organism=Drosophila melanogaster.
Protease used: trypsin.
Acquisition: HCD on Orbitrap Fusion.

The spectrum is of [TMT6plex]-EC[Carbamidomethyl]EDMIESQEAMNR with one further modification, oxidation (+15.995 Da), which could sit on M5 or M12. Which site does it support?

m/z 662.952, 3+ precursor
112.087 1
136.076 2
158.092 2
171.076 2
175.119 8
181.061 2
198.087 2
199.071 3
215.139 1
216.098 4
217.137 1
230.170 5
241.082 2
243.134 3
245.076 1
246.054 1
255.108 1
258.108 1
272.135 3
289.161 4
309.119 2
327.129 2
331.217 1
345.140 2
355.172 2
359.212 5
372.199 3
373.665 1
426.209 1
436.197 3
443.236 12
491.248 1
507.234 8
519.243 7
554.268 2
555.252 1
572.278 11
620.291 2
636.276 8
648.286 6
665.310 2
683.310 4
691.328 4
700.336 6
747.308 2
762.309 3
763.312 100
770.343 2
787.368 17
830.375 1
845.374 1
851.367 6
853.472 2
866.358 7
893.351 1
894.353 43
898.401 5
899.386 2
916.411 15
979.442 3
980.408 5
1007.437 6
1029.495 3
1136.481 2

The modification must be on M12, not on M5, to fit y4 at 507.234, y5 at 636.276 and b5 at 894.353. The modification is assigned to M12: [TMT6plex]-EC[Carbamidomethyl]EDMIESQEAM[Oxidation]NR.

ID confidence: 0.99
Fragment annotation: 112.09 R-NH3 immonium; 158.09 y1-NH3; 175.12 y1; 198.09 internal SQ-H2O; 215.14 internal IE-CO; 216.10 internal SQ; 230.17 tag ion; 243.13 internal IE; 245.08 internal ED; 258.11 internal QE; 272.14 y2-NH3; 289.16 y2; 327.13 internal ESQ-H2O; 331.22 a1; 345.14 internal ESQ; 359.21 b1; 372.20 y3-CH4SO; 373.67 y6-H2O++; 436.20 y3; 443.24 y4-CH4SO; 491.25 a2; 507.23 y4; 519.24 b2; 572.28 y5-CH4SO; 620.29 a3; 636.28 y5; 648.29 b3; 700.34 y6-CH4SO; 747.31 y6-NH3; 763.31 b4; 787.37 y7-CH4SO; 851.37 y7; 866.36 a5; 894.35 b5; 916.41 y8-CH4SO; 979.44 a6; 980.41 y8; 1007.44 b6; 1029.50 y9-CH4SO; 1136.48 b7